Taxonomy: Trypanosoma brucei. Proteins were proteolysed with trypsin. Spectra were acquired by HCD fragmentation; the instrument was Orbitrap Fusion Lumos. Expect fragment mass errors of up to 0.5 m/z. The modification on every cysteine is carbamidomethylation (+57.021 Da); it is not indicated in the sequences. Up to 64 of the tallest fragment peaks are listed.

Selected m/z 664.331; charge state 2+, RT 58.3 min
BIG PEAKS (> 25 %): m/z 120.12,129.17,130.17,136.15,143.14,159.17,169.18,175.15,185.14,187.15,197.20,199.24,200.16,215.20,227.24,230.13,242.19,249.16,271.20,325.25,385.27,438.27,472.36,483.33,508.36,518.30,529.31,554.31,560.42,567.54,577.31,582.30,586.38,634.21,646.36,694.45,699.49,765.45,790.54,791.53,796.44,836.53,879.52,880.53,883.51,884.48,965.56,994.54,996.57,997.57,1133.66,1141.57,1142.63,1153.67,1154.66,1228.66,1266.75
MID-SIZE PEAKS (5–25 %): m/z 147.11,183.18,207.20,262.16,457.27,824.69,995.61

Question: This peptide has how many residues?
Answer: A total of 11 residues.

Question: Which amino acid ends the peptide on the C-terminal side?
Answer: The residue is arginine (R).

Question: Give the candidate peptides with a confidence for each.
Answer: VSFDNAWFVSR, probability 0.99

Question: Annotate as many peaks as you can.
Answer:
y1	175.15
y2	262.16
y4	508.36
y5	694.45
y6	765.45
y7	879.52
y8	994.54
y9	1141.57
y10	1228.66
b2	187.15
b6	634.21
b10	1153.67
b2-H2O	169.18
imm F	120.12
y7 13C	880.53
y8 13C	995.61
b10 13C	1154.66

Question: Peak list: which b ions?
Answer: b2, b6 and b10.

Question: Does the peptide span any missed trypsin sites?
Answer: None were missed.